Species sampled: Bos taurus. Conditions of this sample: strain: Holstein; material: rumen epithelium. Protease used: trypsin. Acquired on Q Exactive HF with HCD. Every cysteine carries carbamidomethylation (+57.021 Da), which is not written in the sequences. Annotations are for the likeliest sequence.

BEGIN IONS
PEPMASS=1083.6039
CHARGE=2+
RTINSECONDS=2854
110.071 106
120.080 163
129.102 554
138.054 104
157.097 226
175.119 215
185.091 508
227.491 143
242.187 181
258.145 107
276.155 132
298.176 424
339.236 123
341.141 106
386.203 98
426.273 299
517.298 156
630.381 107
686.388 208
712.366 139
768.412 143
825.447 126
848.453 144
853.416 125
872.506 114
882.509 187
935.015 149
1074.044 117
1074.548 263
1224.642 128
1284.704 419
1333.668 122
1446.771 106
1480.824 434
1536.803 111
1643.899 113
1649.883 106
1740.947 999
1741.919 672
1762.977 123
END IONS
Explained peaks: 276.155 [y_2 +EK] | 517.298 [y_4 +IQ] | 630.381 [y_5 +L] | 872.506 [y_7 +EI] | 1074.548 [y_9 +SD] | 1284.704 [y_11 +PI] | 1480.824 [y_13 +PV] | 1643.899 [y_14 +Y] | 1740.947 [y_15 +P] | 935.015 [y_16^2+ +K] | 185.091 [b_2 +SP] | 298.176 [b_3 +L] | 426.273 [b_4 +K] | 686.388 [b_6 +PY] | 882.509 [b_8 +PV] | 712.366 [b_13^2+] | 1536.803 [b_14 +I] | 1649.883 [b_15 +L] | 825.447 [b_15^2+] | 1762.977 [b_16 +I] | 129.102 [y_1-18] | 258.145 [y_2-18] | 386.203 [y_3-18] | 157.097 [a_2] | 242.187 [internal-LK] | 339.236 [internal-PLK]
Proposed peptide: SPLKPYPVPISDEILIQEK
Confidence: very strong, 99%
Precursor mass error: -2.4 ppm
Matched intensity: 73%
Cleavages seen: 13 of 18
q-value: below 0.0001
Source protein: Isoleucine--tRNA ligase, cytoplasmic (IARS1, A0AAA9TK25)
Residues: 1055-1073
Organism: Bos taurus
Residues whose order the peaks leave open: S1-P2, P7-V8, P9-I10, S11-D12, E18-K19